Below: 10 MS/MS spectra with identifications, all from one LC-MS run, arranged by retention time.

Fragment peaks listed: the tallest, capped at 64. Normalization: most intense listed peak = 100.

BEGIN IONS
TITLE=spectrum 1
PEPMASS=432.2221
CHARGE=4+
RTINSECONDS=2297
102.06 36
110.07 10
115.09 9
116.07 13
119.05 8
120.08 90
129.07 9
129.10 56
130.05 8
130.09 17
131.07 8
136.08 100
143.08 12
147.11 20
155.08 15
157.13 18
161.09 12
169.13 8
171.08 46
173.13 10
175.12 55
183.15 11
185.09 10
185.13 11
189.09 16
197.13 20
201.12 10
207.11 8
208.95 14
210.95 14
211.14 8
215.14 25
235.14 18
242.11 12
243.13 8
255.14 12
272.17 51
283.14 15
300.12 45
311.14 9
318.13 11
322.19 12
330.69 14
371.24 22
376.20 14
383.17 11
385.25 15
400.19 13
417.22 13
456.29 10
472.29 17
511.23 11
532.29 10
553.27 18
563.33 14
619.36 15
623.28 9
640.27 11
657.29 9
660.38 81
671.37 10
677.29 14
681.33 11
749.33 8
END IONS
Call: QRDQEFYVPYRPK
Confidence: 0.90
Elemental formula: C79H116N22O22
Precursor error: -2.4 ppm
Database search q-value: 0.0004
Peak identities: y1 = 147.11; y4 = 563.33; y5 = 660.38; y5(2+) = 330.69; b3 = 400.19; b5 = 657.29; y1-H2O = 129.10; y1-NH3 = 130.09; b3-NH3 = 383.17; b4-NH3 = 511.23; b5-NH3 = 640.27; int PYR = 417.22; E immonium = 102.06; F immonium = 120.08; Y immonium = 136.08

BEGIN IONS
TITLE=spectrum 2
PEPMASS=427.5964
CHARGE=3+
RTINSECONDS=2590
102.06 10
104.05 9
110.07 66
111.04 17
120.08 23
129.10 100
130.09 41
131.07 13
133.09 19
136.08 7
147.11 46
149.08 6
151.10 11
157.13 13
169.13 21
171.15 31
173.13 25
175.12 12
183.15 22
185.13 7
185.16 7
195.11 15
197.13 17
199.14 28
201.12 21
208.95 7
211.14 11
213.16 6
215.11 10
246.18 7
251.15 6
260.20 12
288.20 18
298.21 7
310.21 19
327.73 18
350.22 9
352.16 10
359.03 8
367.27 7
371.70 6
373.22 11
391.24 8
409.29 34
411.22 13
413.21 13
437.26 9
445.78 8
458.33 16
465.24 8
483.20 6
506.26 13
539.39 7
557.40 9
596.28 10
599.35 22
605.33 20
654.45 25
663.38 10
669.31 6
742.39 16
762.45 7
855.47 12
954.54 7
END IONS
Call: KVVVLHVDMLK
Confidence: 0.99
Elemental formula: C59H105N15O14S
Precursor error: -1.0 ppm
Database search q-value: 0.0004
Peak identities: y1 = 147.11; y2 = 260.20; y3 = 391.24; y4 = 506.26; y5 = 605.33; y6 = 742.39; y6(2+) = 371.70; y7 = 855.47; y8 = 954.54; b5 = 539.39; b8(2+) = 445.78; y1-H2O = 129.10; y1-NH3 = 130.09; b2-NH3 = 211.14; b3-NH3 = 310.21; b8-NH3(2+) = 437.26; int VVV = 298.21; int VLH = 350.22; int HVD = 352.16; int LHVD = 465.24; int HVDM = 483.20; M immonium = 104.05; H immonium = 110.07

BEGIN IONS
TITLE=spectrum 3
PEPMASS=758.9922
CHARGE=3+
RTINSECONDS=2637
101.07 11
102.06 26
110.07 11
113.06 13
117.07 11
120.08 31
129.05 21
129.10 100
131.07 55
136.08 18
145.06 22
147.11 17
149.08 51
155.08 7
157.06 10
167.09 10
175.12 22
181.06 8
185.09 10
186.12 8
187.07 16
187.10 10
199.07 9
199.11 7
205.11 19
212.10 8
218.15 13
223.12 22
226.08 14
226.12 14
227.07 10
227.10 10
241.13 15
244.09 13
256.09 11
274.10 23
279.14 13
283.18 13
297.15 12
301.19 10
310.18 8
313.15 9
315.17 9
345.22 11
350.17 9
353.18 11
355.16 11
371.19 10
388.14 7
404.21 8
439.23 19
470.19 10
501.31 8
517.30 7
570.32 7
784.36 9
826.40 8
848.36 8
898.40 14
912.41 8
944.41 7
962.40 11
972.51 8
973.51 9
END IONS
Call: SGENPEQDEAQKNFM[+15.9949]DTYR
Confidence: 0.90
Elemental formula: C93H139N27O38S
Precursor error: +2.3 ppm
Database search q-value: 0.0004
Peak identities: y1 = 175.12; y3 = 439.23; y6 = 848.36; y7 = 962.40; y15(2+) = 944.41; b2 = 145.06; b3 = 274.10; b4 = 388.14; y6-CH4SO = 784.36; y7-CH4SO = 898.40; y15-CH4SO(2+) = 912.41; b3-H2O = 256.09; a2 = 117.07; int PEQ = 355.16; int ENPE = 470.19; Q immonium = 101.07; E immonium = 102.06; F immonium = 120.08; Y immonium = 136.08

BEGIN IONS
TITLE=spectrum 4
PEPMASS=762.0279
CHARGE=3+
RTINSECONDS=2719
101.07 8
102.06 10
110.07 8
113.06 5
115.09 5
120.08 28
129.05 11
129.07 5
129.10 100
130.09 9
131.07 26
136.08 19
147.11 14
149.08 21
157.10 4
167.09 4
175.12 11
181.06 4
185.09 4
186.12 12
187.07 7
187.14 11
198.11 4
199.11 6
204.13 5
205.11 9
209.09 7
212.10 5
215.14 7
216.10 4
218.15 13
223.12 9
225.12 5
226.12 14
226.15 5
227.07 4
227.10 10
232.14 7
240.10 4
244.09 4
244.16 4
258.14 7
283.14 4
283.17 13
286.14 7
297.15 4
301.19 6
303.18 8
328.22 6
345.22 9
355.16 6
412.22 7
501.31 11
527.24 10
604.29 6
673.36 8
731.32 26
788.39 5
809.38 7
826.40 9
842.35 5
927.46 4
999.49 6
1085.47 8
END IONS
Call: EGVILTNENAASPEQPGDEDAK
Confidence: 0.90
Elemental formula: C94H150N26O40
Precursor error: +5.1 ppm
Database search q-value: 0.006
Peak identities: y1 = 147.11; y2 = 218.15; y3(2+) = 167.09; y7 = 731.32; y10 = 1085.47; b2 = 187.07; b3 = 286.14; y1-H2O = 129.10; y1-NH3 = 130.09; y8-NH3 = 842.35; a1 = 102.06; a3 = 258.14; Q immonium = 101.07

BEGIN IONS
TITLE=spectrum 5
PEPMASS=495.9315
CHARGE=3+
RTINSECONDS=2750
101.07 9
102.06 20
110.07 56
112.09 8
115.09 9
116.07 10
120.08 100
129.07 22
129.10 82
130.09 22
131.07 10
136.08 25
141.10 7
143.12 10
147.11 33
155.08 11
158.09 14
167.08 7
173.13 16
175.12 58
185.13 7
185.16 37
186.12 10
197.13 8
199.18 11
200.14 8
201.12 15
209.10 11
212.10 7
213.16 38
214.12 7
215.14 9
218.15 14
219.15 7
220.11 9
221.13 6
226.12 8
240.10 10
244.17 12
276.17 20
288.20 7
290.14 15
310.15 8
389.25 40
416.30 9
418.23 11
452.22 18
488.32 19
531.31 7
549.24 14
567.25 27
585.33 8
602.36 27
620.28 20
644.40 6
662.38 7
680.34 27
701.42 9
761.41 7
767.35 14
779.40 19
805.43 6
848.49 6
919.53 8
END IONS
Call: EQTAHAFVNVLTR
Confidence: 0.99
Elemental formula: C65H104N20O20
Precursor error: -0.6 ppm
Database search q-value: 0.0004
Peak identities: y1 = 175.12; y2 = 276.17; y3 = 389.25; y4 = 488.32; y5 = 602.36; y6 = 701.42; y7 = 848.49; y8 = 919.53; b5 = 567.25; y1-NH3 = 158.09; y3-H2O(2+) = 186.12; y5-NH3 = 585.33; b2-H2O = 240.10; b5-H2O = 549.24; b6-H2O = 620.28; b7-H2O = 767.35; a1 = 102.06; int VL-CO = 185.16; int LT-H2O = 197.13; int AH = 209.10; int VL = 213.16; int VN = 214.12; int LT = 215.14; int TAH = 310.15; Q immonium = 101.07; H immonium = 110.07; R-NH3 immonium = 112.09; F immonium = 120.08

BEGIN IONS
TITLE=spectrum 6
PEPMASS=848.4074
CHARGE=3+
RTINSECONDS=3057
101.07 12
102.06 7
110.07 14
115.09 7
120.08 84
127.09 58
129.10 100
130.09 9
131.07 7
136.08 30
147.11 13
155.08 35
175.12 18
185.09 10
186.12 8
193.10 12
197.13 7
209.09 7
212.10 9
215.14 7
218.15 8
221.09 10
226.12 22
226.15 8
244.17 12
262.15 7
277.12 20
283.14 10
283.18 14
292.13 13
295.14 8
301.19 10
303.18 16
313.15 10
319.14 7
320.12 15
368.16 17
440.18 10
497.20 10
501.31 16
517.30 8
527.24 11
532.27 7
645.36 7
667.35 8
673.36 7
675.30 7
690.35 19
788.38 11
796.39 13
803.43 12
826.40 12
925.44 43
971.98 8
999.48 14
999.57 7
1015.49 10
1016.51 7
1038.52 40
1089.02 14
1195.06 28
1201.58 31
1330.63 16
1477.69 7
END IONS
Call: GPPDFSSDEEREPTPVLGSGASVGR
Confidence: 0.90
Elemental formula: C107H167N31O41
Precursor error: +2.7 ppm
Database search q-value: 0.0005
Peak identities: y1 = 175.12; y8 = 690.35; y9 = 803.43; y11 = 999.57; y19(2+) = 971.98; y20(2+) = 1015.49; y21(2+) = 1089.02; y23(2+) = 1195.06; b2 = 155.08; a2 = 127.09; E immonium = 102.06; F immonium = 120.08
Apparently also in the isolation window: GYFEYIEENKYSR (2+, m/z 849.40): b2 = 221.09; y2 = 262.15; b3 = 368.16; b4 = 497.20; y5 = 667.35; y6 = 796.39; y7 = 925.44; y8 = 1038.52; y9 = 1201.58; y10 = 1330.63; y11 = 1477.69

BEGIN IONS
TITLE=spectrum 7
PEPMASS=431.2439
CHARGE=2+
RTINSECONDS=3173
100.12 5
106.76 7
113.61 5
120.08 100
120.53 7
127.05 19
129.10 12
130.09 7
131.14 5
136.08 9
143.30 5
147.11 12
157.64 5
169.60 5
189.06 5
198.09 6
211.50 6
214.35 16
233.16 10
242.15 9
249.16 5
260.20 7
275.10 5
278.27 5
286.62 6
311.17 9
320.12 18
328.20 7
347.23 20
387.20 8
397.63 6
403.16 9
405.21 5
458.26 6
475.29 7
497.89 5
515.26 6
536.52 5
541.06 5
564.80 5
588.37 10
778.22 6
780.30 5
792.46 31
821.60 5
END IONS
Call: C[+57.0215]LLQSLK
Confidence: 0.99
Elemental formula: C37H68N10O11S
Precursor error: -6.6 ppm
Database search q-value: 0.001
Peak identities: y1 = 147.11; y2 = 260.20; y3 = 347.23; y4 = 475.29; y5 = 588.37; b3 = 387.20; b4 = 515.26; y1-H2O = 129.10; y1-NH3 = 130.09; y4-NH3 = 458.26

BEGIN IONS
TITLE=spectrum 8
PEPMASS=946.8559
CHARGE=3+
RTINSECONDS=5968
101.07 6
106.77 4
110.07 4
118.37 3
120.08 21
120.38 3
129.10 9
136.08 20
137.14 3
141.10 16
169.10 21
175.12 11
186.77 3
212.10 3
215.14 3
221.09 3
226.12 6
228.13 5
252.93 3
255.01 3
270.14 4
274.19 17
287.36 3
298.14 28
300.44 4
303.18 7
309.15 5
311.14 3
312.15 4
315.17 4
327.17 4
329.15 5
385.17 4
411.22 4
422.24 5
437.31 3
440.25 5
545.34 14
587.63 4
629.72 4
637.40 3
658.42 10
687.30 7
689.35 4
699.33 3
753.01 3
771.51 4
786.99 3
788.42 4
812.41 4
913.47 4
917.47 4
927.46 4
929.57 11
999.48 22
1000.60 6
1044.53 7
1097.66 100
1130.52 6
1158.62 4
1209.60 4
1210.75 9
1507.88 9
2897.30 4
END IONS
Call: QEAVFELLGGISSPAEIPAGTILGLTVR
Confidence: 0.90
Elemental formula: C128H212N32O40
Precursor error: -2.8 ppm
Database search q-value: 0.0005
Peak identities: y1 = 175.12; y2 = 274.19; y5 = 545.34; y6 = 658.42; y7 = 771.51; y9 = 929.57; y11 = 1097.66; y12 = 1210.75; y15 = 1507.88; b3 = 329.15; b10 = 1044.53; b3-H2O = 311.14; b6-NH3 = 687.30; b8-NH3 = 913.47; a1 = 101.07; int PA-CO = 141.10; int PA = 169.10; int TI = 215.14; int PAG = 226.12; int LGG = 228.13; int PAE = 298.14; int GGIS = 315.17; int PAGT = 327.17; int SPAE = 385.17; int PAEI = 411.22; int PAGTI = 440.25; F immonium = 120.08

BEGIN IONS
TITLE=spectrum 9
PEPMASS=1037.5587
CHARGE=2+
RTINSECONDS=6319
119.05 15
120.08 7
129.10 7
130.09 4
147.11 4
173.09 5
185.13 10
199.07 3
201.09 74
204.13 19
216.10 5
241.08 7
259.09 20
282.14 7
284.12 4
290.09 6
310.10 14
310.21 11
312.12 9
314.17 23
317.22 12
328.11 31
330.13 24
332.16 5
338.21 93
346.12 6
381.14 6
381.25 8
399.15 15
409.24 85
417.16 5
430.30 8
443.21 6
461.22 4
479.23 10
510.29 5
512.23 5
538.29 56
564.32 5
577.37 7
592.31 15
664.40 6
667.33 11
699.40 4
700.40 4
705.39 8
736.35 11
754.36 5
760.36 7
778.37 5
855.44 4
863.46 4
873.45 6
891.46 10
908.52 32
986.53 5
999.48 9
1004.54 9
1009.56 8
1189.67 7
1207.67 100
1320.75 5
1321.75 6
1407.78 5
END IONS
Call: [-17.0265]-QLLAEESLPTTPFSFILGK
Confidence: 0.99
Elemental formula: C98H152N20O29
Precursor error: -0.3 ppm
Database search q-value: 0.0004
Peak identities: y1 = 147.11; y2 = 204.13; y3 = 317.22; y4 = 430.30; y5 = 577.37; y6 = 664.40; y8 = 908.52; y9 = 1009.56; y11 = 1207.67; y12 = 1320.75; y13 = 1407.78; b3 = 338.21; b4 = 409.24; b5 = 538.29; b6 = 667.33; b7 = 754.36; y1-H2O = 129.10; y1-NH3 = 130.09; y11-H2O = 1189.67; b7-H2O = 736.35; a3 = 310.21; a4 = 381.25; a5 = 510.29; int AE-CO = 173.09; int LA = 185.13; int AE = 201.09; int EE-H2O = 241.08; int EE = 259.09; int AEE-H2O = 312.12; int LAE = 314.17; int EES-H2O = 328.11; int AEE = 330.13; int PFS = 332.16; int EES = 346.12; int AEES = 417.16; int LAEE = 443.21; int PFSF = 479.23; int PFSFI = 592.31; int PFSFIL = 705.39; F immonium = 120.08; y12 13C = 1321.75

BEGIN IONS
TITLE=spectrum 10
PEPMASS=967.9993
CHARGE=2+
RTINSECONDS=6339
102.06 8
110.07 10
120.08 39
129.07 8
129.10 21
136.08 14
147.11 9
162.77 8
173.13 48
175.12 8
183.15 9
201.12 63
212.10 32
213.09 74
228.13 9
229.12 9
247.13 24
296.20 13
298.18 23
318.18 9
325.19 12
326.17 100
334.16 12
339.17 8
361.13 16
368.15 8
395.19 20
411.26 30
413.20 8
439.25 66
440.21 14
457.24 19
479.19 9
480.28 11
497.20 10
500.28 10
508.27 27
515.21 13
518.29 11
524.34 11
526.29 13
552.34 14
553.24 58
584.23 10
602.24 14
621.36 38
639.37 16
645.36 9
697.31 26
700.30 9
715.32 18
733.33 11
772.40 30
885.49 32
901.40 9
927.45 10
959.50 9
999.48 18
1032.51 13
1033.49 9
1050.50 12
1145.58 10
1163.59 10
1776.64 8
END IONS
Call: SSADTASIFGIIPDIISLD
Confidence: 0.90
Elemental formula: C86H139N19O31
Precursor error: -2.3 ppm
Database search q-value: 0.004
Peak identities: y2 = 247.13; y3 = 334.16; y7 = 772.40; y8 = 885.49; b4 = 361.13; b8 = 733.33; b11 = 1050.50; b12 = 1163.59; y2-H2O = 229.12; b6-H2O = 515.21; b7-H2O = 602.24; b8-H2O = 715.32; b11-H2O = 1032.51; b12-H2O = 1145.58; p-NH3(2+) = 959.50; int IFG = 318.18; int IPD = 326.17; int IIPD = 439.25; int PDIIS = 526.29; int PDIISL = 639.37; F immonium = 120.08

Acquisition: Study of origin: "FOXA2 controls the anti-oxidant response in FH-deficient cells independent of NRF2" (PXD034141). The sample analysed here came from Mus musculus. Conditions of this sample: strain: Fh1-/- clone 1 cell line; material: cells; genotype: Fh1 knockout; time: 48 hours culture; extract: RIME immunoprecipitation, on-bead tryptic digest. The digest was prepared with trypsin. The instrument in this experiment was Q Exactive HF; ions were fragmented by HCD.